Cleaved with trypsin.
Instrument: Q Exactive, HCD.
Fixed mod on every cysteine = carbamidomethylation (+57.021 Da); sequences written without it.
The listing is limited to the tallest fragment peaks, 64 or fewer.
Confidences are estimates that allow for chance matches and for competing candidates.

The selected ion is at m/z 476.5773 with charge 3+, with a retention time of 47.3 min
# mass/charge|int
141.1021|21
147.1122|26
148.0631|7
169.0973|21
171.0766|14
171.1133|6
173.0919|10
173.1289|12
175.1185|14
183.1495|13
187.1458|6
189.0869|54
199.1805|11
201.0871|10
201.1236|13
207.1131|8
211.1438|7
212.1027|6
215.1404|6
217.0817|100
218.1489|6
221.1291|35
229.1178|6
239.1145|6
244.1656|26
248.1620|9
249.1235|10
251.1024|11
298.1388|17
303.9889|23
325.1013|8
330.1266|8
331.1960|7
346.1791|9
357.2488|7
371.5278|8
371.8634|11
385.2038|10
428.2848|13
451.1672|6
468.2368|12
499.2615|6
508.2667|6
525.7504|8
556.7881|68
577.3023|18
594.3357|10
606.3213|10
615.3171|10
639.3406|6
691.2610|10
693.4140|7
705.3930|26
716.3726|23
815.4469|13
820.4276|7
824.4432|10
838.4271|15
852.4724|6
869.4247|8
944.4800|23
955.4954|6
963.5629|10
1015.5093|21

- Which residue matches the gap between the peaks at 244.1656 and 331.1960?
  With a residue mass of 87.0320, serine (S) matches the gap of 87.0304.

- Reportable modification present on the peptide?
  No reportable modification.

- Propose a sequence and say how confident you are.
  SEVPAEVTHFSPK, probability 99%

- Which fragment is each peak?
  141.1021 PA-CO internal, 147.1122 y1, 169.0973 PA internal, 173.0919 AE-CO internal, 173.1289 VT-CO internal, 189.0869 a2, 201.0871 AE internal, 201.1236 VT internal, 217.0817 b2, 229.1178 EV internal, 239.1145 TH internal, 244.1656 y2, 298.1388 b3-H2O, 331.1960 y3, 371.5278 y10^3, 499.2615 y9-H2O^2, 508.2667 y9^2, 556.7881 y10^2, 606.3213 y11^2, 615.3171 y5, 716.3726 y6, 815.4469 y7, 944.4800 y8, 1015.5093 y9